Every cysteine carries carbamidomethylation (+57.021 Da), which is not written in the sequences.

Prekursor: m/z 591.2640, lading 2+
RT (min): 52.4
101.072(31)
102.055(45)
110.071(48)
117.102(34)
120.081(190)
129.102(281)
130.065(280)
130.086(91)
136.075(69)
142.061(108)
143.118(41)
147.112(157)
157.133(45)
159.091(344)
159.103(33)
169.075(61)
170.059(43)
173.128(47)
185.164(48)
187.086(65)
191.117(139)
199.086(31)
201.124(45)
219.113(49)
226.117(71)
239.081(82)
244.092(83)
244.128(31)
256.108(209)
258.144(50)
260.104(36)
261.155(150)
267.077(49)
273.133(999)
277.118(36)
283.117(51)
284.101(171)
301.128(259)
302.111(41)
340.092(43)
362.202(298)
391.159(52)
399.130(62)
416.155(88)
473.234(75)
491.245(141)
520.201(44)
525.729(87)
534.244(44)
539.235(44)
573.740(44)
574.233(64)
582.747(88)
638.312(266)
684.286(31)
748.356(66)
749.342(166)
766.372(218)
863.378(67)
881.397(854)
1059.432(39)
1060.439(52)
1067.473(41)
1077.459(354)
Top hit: NWDQFETNK
ID confidence: very high, 99%
PTMs: none | Molecular formula: C52H72N14O18 | Precursor mass error: -1.2 ppm | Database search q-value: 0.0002
Fragment ions:
101.072(31) <Q immonium>
102.055(45) <E immonium>
110.071(48) <?>
117.102(34) <?>
120.081(190) <F immonium>
129.102(281) <y1-H2O>
130.065(280) <?>
130.086(91) <y1-NH3>
136.075(69) <?>
142.061(108) <?>
143.118(41) <?>
147.112(157) <y1>
157.133(45) <?>
159.091(344) <W immonium>
159.103(33) <?>
169.075(61) <?>
170.059(43) <?>
173.128(47) <?>
185.164(48) <?>
187.086(65) <?>
191.117(139) <?>
199.086(31) <?>
201.124(45) <?>
219.113(49) <?>
226.117(71) <?>
239.081(82) <?>
244.092(83) <internal-DQ>
244.128(31) <y2-NH3>
256.108(209) <?>
258.144(50) <?>
260.104(36) <?>
261.155(150) <y2>
267.077(49) <?>
273.133(999) <a2>
277.118(36) <internal-FE>
283.117(51) <b2-H2O>
284.101(171) <b2-NH3>
301.128(259) <b2>
302.111(41) <internal-WD>
340.092(43) <?>
362.202(298) <y3>
391.159(52) <internal-DQF>
399.130(62) <b3-NH3>
416.155(88) <b3>
473.234(75) <y4-H2O>
491.245(141) <y4>
520.201(44) <internal-DQFE>
525.729(87) <y8-NH3(2+)>
534.244(44) <y8(2+)>
539.235(44) <?>
573.740(44) <?>
574.233(64) <?>
582.747(88) <precursor-NH3(2+)>
638.312(266) <y5>
684.286(31) <?>
748.356(66) <y6-H2O>
749.342(166) <y6-NH3>
766.372(218) <y6>
863.378(67) <y7-H2O>
881.397(854) <y7>
1059.432(39) <?>
1060.439(52) <?>
1067.473(41) <y8>
1077.459(354) <?>

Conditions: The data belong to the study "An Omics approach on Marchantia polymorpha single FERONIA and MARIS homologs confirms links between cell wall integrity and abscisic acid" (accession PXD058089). The analysed material came from Marchantia polymorpha. The sample: run type: fraction series; material: thallus with rhizoids; pooled conditions: Tak-1, Tak-2, Mpfer-1, Mpmri-1; extract: strong cation exchange fractionation; fraction: SCX fraction 6. The sample was digested using trypsin. Setup: Q Exactive Plus, HCD.